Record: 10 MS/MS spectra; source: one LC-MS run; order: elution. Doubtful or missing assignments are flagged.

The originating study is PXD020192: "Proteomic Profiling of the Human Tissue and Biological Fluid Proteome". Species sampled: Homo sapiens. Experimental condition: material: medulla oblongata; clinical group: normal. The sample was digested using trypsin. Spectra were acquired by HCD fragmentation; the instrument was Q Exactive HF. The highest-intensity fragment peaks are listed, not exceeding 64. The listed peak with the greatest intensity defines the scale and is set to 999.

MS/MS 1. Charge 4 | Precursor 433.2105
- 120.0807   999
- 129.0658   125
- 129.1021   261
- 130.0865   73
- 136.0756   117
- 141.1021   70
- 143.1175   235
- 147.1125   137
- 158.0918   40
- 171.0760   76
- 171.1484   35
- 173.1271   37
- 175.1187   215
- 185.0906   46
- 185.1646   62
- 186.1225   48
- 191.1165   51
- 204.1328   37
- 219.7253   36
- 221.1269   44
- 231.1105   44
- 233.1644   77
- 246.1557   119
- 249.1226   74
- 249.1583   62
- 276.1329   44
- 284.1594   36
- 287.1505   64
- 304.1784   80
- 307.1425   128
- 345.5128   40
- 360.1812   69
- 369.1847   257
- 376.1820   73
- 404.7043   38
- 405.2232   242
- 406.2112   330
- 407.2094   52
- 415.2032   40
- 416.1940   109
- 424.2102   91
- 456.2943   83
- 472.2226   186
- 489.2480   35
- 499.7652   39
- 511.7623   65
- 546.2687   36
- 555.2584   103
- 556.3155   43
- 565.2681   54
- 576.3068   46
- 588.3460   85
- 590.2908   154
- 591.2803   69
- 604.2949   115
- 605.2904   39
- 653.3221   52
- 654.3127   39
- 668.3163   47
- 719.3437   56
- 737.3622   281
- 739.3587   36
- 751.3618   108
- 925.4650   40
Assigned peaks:
ion	m/z
y1 +R	175.1187
y3 +WQ	489.2480
y5 +TE	719.3437
y5++	360.1812
y6++ +Q	424.2102
b5	654.3127
b6 +P	751.3618
y1-NH3	158.0918
y3-NH3	472.2226
y6-H2O++	415.2032
a2	249.1226
F immonium	120.0807
Y immonium	136.0756
Likeliest peptide: EFLTYPMQTEWQR via the M+1 peak, probability 0.60; alternatively none of these, probability 0.40
Neutral mass: 1728.813 Da (M+1 peak)

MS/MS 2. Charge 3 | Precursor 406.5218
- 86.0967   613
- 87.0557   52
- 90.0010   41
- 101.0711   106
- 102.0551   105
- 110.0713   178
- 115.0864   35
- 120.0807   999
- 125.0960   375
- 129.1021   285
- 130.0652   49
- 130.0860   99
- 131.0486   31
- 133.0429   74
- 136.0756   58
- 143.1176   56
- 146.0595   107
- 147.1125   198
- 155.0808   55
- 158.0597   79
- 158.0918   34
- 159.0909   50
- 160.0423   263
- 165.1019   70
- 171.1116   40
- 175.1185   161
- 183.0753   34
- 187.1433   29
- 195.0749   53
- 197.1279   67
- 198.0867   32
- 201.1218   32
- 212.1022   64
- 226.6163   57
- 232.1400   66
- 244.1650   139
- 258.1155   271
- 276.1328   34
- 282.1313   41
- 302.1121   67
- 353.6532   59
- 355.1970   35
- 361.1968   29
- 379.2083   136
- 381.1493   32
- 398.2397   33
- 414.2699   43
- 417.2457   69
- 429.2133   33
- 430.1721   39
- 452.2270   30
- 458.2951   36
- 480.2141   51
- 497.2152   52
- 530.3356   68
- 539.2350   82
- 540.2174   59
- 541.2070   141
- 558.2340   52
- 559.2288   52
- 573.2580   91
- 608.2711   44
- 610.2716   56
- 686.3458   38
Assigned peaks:
ion	m/z
y1 +R	175.1185
y2 +G	232.1400
y3 +F	379.2083
y4 +C[Carbamidomethyl]	539.2350
y5 +A	610.2716
b4	381.1493
b5 +V	480.2141
b6 +Q	608.2711
y1-NH3	158.0918
y3-H2O	361.1968
Q immonium	101.0711
H immonium	110.0713
F immonium	120.0807
C(cam) immonium	133.0429
Likeliest peptide: ADHGVQAC[Carbamidomethyl]FGR, probability 0.95
Molecular formula: C50H76N18O16S
Calculated mass: 1216.5407 Da
Cleavages seen: 7 of 10
Neutral mass: 1216.544 Da
Order not shown by the fragments: A1-G4

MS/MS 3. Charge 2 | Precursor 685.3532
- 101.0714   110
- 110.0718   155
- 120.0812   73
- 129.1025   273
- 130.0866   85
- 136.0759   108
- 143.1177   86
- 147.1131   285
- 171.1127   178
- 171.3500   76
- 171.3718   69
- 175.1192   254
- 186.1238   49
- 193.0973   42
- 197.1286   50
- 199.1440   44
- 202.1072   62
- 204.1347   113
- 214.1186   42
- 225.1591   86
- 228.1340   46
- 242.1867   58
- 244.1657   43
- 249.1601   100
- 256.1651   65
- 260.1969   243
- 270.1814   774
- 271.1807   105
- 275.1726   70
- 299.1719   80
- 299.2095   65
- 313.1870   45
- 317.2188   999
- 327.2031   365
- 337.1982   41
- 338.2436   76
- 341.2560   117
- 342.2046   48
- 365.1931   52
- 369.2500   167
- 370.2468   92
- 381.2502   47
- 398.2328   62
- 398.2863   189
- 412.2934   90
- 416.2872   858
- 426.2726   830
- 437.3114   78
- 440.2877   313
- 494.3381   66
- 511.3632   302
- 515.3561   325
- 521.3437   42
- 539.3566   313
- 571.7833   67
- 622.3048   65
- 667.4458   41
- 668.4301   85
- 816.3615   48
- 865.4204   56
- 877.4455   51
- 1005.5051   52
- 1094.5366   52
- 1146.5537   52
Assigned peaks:
ion	m/z
y1 +K	147.1131
y2 +G	204.1347
y3 +A	275.1726
y8	877.4455
y9 +Q	1005.5051
y10++ +H	571.7833
b3 +GAV	228.1340
b4 +H	365.1931
y1-H2O	129.1025
y1-NH3	130.0866
y2-H2O	186.1238
y4-H2O	370.2468
a2	101.0714
a4	337.1982
H immonium	110.0718
Likeliest peptide: GAVHQLC[Carbamidomethyl]Q[Deamidated]SLAGK, probability 0.70; alternatively none of these, probability 0.30
Neutral mass: 1368.692 Da

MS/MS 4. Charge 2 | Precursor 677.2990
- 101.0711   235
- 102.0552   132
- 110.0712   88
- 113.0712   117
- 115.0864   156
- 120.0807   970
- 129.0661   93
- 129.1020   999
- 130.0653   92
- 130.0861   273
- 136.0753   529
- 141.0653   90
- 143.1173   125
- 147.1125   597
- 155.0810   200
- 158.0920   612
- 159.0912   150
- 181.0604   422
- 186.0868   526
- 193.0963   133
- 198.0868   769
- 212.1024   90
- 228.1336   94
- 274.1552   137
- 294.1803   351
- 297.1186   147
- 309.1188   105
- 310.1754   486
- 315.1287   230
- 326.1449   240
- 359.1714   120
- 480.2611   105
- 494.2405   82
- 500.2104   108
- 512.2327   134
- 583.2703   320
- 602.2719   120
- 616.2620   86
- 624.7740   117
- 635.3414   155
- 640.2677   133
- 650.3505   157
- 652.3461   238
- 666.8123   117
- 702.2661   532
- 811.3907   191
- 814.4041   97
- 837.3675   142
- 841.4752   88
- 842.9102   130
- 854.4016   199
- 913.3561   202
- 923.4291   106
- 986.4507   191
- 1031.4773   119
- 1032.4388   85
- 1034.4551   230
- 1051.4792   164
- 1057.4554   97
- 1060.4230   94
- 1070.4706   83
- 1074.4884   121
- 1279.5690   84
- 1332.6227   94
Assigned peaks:
ion	m/z
y1 +K	147.1125
y2 +F	294.1803
y3 +W	480.2611
y7	923.4291
y8 +Q	1051.4792
b5	616.2620
b8 +EEW	1060.4230
y1-H2O	129.1020
y1-NH3	130.0861
y8-NH3	1034.4551
internal NAE-H2O	297.1186
internal NAE	315.1287
Q immonium	101.0711
E immonium	102.0552
F immonium	120.0807
W immonium	159.0912
Likeliest peptide: [Carbamidomethyl]-NMQNAEEWFK, probability 0.65; alternatively NM[Carbamidomethyl]QNAEEWFK, probability 0.05; alternatively none of these, probability 0.30
Too few site-determining ions to place the modification firmly.
Neutral mass: 1352.583 Da

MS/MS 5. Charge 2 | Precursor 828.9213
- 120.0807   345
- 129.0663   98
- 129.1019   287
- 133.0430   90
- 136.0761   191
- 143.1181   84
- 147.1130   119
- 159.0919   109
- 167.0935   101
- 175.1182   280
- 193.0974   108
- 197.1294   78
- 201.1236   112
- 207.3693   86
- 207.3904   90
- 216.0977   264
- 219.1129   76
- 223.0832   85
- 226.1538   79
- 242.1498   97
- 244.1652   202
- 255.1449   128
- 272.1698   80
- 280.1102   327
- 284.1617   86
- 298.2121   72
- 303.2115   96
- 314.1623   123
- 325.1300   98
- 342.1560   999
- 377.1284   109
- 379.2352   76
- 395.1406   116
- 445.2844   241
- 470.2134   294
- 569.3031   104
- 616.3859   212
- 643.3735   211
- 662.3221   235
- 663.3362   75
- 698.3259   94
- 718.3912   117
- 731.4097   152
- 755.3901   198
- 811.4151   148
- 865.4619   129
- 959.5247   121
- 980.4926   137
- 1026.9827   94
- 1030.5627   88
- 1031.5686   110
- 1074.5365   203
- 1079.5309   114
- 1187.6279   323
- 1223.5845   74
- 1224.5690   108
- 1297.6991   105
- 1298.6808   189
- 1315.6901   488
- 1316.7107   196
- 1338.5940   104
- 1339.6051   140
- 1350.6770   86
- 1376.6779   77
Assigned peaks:
ion	m/z
y1 +R	175.1182
y5	616.3859
y6 +D	731.4097
y8 +ID	959.5247
y9 +D	1074.5365
y10 +L	1187.6279
y11 +Q	1315.6901
y12++ +H[Carbamidomethyl]	755.3901
b2 +FH[Carbamidomethyl]	342.1560
b3 +Q	470.2134
b5 +LD	698.3259
b6 +I	811.4151
y11-H2O	1297.6991
y11-NH3	1298.6808
a2	314.1623
internal SI	201.1236
internal QS	216.0977
internal QL	242.1498
F immonium	120.0807
Likeliest peptide: FH[Carbamidomethyl]QLDIDDLQSIR, probability 0.65; alternatively [Carbamidomethyl]-FHQLDIDDLQSIR, probability 0.05; alternatively none of these, probability 0.30
Too few site-determining ions to place the modification firmly.
Neutral mass: 1655.828 Da

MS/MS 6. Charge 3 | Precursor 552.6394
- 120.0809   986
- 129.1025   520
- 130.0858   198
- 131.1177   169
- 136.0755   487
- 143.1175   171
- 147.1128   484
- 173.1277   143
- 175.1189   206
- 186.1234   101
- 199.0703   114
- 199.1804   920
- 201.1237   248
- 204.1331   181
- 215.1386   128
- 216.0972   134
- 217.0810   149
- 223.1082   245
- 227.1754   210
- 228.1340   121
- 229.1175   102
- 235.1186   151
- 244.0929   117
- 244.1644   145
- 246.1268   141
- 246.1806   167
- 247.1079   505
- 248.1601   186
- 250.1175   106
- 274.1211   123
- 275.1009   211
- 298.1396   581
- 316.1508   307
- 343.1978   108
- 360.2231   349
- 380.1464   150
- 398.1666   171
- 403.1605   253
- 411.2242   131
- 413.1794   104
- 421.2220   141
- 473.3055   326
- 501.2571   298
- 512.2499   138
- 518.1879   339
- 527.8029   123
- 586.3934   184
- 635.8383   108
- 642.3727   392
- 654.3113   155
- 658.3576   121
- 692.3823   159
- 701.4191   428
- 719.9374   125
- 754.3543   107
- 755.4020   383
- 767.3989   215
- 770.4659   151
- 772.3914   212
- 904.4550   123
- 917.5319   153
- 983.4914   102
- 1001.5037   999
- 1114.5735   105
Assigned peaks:
ion	m/z
y1 +K	147.1128
y2 +T	248.1601
y4++ +NE	246.1268
y5 +Y	654.3113
y6 +L	767.3989
y7 +H	904.4550
y8 +P	1001.5037
y8++	501.2571
b2 +LL	227.1754
b13++	755.4020
y1-H2O	129.1025
y1-NH3	130.0858
y8-H2O	983.4914
a2	199.1804
internal DTV-H2O	298.1396
internal DTV	316.1508
internal PHLYNE	754.3543
Y immonium	136.0755
Likeliest peptide: LLDTVLPHLYNETK, probability 0.99
Molecular formula: C76H122N18O23
Calculated mass: 1654.8930 Da
Cleavages seen: 8 of 13
Neutral mass: 1654.896 Da
Order not shown by the fragments: D3-L6, N11-E12

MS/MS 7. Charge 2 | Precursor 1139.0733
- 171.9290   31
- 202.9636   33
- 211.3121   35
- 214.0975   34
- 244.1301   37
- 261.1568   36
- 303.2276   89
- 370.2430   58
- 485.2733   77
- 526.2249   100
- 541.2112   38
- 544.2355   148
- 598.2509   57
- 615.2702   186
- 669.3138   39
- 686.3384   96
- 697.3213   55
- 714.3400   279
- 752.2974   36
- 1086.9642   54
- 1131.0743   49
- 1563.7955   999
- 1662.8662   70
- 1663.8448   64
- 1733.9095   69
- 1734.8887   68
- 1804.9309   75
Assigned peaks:
ion	m/z
y12	1563.7955
y13 +V	1662.8662
y14 +A	1733.9095
b4	544.2355
b5 +A	615.2702
b6 +V	714.3400
b4-H2O	526.2249
b5-NH3	598.2509
b6-NH3	697.3213
Likeliest peptide: [Acetyl]-ESREAVEKEFEPLLNWMK, probability 0.35; alternatively none of these, probability 0.65
Neutral mass: 2276.132 Da

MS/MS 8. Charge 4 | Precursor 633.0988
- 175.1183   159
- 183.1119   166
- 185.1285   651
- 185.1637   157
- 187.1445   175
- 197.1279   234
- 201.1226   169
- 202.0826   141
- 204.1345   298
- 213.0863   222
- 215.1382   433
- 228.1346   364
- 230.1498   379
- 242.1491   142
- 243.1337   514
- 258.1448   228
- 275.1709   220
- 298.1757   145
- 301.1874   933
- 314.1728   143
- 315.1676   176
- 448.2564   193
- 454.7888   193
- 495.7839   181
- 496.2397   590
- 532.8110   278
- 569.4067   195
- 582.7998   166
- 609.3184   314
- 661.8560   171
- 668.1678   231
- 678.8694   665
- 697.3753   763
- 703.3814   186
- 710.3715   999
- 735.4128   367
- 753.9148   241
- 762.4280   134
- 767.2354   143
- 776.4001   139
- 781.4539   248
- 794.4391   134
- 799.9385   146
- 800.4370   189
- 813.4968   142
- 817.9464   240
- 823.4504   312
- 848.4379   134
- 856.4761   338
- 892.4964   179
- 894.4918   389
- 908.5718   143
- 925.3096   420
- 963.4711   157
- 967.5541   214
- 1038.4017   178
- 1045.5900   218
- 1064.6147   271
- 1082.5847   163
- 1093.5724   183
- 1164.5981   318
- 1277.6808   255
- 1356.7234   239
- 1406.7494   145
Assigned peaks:
ion	m/z
y2 +GK	204.1345
y4 +YE	496.2397
y5 +I	609.3184
y6 +T	710.3715
y7 +L	823.4504
y8 +A	894.4918
b2 +TK	230.1498
b10	1064.6147
b10++	532.8110
b12++ +EE	661.8560
b13++ +A	697.3753
b14++ +L	753.9148
b15++ +Q	817.9464
y3-H2O	315.1676
b8-NH3	794.4391
internal VTG	258.1448
internal PVT	298.1757
internal EAL	314.1728
Likeliest peptide: TKPVTGNLRPEEALQALTIYEGK via the M+1 peak, probability 0.90
Molecular formula: C112H186N30O36
Calculated mass: 2527.3646 Da
Cleavages seen: 11 of 22
Neutral mass: 2528.366 Da (M+1 peak)
Order not shown by the fragments: T1-K2, P3-P10, Y20-E21, G22-K23

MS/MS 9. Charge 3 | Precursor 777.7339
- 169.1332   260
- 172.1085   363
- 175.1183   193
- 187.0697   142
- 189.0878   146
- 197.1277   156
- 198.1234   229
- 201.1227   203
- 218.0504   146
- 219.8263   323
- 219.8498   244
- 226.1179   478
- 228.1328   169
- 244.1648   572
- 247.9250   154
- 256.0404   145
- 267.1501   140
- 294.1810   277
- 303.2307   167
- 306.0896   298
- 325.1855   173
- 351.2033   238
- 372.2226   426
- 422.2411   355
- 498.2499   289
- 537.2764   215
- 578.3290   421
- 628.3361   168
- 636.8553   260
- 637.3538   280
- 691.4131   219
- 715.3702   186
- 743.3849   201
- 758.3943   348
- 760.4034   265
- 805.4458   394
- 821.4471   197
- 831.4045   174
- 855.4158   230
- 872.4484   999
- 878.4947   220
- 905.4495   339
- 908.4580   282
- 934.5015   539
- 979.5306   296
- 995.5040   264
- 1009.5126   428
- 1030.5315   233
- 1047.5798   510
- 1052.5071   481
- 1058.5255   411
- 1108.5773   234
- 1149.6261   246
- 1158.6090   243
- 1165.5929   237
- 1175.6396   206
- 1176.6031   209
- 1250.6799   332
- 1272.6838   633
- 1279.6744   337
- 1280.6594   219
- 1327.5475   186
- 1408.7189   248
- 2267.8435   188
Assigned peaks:
ion	m/z
y5	578.3290
y6 +I	691.4131
y7 +N	805.4458
y8 +E	934.5015
y9 +L	1047.5798
y10 +Q	1175.6396
y11 +P	1272.6838
y11++	636.8553
b7	758.3943
b8 +N	872.4484
b9 +W	1058.5255
b16++	905.4495
y10-NH3	1158.6090
y11-NH3++	628.3361
b3-NH3	325.1855
b8-NH3	855.4158
a9	1030.5315
y11++ iso1	637.3538
Likeliest peptide: KVNESSLNWPQLENIGNFIK via the M+1 peak, probability 0.90
Molecular formula: C105H164N28O32
Calculated mass: 2329.2066 Da
Cleavages seen: 10 of 19
Neutral mass: 2330.180 Da (M+1 peak)
Order not shown by the fragments: K1-L7, N17-K20

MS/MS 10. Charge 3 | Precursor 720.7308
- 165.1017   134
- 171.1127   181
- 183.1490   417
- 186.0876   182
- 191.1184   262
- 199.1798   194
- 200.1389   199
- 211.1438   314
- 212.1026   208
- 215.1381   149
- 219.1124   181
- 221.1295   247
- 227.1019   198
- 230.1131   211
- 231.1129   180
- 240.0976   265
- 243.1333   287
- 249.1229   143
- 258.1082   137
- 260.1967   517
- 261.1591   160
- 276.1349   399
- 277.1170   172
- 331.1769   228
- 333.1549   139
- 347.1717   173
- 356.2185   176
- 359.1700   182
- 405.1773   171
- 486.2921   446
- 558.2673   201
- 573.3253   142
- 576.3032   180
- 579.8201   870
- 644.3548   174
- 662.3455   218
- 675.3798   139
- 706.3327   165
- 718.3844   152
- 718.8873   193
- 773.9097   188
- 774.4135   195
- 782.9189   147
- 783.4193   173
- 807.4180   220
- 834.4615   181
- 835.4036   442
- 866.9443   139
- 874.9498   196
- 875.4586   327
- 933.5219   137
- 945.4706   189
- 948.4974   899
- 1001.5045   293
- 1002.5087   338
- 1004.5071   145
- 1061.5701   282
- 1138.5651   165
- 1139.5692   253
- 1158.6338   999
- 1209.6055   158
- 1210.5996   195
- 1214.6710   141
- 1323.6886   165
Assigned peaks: -
Likeliest peptide: unidentified
Neutral mass: 2159.171 Da